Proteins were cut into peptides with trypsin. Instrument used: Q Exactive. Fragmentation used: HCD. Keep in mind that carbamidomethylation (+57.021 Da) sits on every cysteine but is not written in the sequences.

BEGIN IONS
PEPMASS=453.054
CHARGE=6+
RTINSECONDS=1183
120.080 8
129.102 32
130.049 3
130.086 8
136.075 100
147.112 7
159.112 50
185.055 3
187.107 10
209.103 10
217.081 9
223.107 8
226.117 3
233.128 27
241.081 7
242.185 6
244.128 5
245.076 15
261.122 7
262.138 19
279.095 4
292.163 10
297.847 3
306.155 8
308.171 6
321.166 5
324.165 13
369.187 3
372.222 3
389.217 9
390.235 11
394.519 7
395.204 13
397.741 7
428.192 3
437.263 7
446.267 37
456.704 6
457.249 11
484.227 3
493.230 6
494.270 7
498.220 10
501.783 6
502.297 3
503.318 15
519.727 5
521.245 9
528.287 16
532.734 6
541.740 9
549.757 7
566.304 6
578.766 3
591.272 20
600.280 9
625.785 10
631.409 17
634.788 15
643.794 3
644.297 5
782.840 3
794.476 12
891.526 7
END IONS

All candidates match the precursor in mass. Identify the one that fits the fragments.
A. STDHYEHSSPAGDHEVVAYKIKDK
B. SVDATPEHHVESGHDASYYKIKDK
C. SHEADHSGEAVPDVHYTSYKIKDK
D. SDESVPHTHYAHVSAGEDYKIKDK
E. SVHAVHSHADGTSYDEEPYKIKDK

Pick E, SVHAVHSHADGTSYDEEPYKIKDK. Looking at matched b and y ions, we get 7 for A, 8 for B, 7 for C, 7 for D and 19 for E.

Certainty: 99%
Marked peaks:
y1-H2O: 129.10
y1-NH3: 130.09
immonium Y: 136.08
y1: 147.11
a2: 159.11
b2: 187.11
int. HA: 209.10
int. DE-CO: 217.08
int. PY-CO: 233.13
int. KI: 242.19
y2-H2O: 244.13
int. DE: 245.08
int. PY: 261.12
y2: 262.14
int. YD: 279.10
int. YK: 292.16
y7³⁺: 297.85
b3-H2O: 306.16
int. VHA: 308.17
b3: 324.17
y3-H2O: 372.22
int. PYK: 389.22
y3: 390.24
b4: 395.20
y6²⁺: 397.74
y7-H2O²⁺: 437.26
y7²⁺: 446.27
b5: 494.27
y8-H2O²⁺: 501.78
y4: 503.32
b10²⁺: 521.25
b11²⁺: 549.76
y9-H2O²⁺: 566.30
b12-H2O²⁺: 591.27
b12²⁺: 600.28
y5: 631.41
b13-H2O²⁺: 634.79
b13²⁺: 643.79
b15²⁺: 782.84
y6: 794.48
y7: 891.53